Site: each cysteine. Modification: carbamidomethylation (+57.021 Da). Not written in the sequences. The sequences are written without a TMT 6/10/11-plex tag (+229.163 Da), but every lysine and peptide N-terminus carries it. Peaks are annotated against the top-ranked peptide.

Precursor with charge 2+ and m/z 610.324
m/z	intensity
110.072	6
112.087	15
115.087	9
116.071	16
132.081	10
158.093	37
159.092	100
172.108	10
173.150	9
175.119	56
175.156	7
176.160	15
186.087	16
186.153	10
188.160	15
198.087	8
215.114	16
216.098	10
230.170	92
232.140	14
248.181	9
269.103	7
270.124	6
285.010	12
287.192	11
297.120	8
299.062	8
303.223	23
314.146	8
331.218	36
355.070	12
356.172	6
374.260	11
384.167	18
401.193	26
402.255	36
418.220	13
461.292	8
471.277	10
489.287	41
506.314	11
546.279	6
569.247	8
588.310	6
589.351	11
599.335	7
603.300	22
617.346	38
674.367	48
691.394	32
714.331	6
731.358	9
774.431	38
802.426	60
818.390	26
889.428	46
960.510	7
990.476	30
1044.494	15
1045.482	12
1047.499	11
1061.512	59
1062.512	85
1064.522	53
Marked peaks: 175.119 -> y1, 232.140 -> y2, 418.220 -> y3, 546.279 -> y4, 603.300 -> y5, 731.358 -> y6, 818.390 -> y7, 889.428 -> y8, 331.218 -> b1, 402.255 -> b2, 489.287 -> b3, 617.346 -> b4, 674.367 -> b5, 802.426 -> b6, 158.093 -> y1-NH3, 215.114 -> y2-NH3, 401.193 -> y3-NH3, 714.331 -> y6-NH3, 471.277 -> b3-H2O, 599.335 -> b4-H2O, 303.223 -> a1, 374.260 -> a2, 461.292 -> a3, 589.351 -> a4, 774.431 -> a6, 186.087 -> int QG, 198.087 -> int SQ-H2O, 216.098 -> int SQ, 314.146 -> int QGQ, 112.087 -> Imm-R-NH3, 159.092 -> Imm-W, 230.170 -> intact tag
Proposed sequence: TASQGQWGR
ID confidence: 99%
Formula: C49[13C]4H83N16[15N]O16 | Theoretical neutral mass: 1218.6308 Da | Cleavages seen: 8 of 8 | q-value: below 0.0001 | Protein: 7-dehydrocholesterol reductase (DHCR7, Q9UBM7) | Protein positions: 23-31 | Stretches of unproven order: none

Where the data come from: Species sampled: Homo sapiens. Sample details: run type: fraction series; material: cells; fraction: 6. Enzymatic digestion was performed using trypsin. Fragment spectra were generated by HCD and measured on Q Exactive HF.